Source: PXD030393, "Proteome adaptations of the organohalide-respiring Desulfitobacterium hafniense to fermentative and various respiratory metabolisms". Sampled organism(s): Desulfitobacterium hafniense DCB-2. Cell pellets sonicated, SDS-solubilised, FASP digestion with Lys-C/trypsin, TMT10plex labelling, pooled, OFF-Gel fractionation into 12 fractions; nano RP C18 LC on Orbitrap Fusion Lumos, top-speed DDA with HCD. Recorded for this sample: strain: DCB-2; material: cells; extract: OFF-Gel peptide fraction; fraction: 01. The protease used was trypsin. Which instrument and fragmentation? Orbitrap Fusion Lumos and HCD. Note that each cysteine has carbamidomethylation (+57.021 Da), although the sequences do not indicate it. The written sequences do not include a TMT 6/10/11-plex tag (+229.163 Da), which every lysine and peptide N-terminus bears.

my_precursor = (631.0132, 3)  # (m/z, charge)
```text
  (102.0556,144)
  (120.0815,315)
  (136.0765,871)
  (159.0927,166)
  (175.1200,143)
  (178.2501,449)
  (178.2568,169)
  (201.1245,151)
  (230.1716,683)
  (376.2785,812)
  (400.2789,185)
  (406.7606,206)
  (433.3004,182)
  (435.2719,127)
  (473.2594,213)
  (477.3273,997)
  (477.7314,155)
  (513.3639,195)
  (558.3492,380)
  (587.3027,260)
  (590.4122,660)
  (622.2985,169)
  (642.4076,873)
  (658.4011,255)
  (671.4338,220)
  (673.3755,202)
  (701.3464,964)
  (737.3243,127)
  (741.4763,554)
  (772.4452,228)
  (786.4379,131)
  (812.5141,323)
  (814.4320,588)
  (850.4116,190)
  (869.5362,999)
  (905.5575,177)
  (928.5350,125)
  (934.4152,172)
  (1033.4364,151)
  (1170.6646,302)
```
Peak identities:
* 102.06 = imm. E
* 159.09 = imm. W
* 175.12 = y1
* 230.17 = tag ion
* 558.35 = b4
* 622.30 = y4
* 671.43 = b5
* 737.32 = y5
* 850.41 = y6
* 928.54 = b7
Interpretation: ASIGIEQILDW[Trp->Kynurenin]QER
Match confidence: possible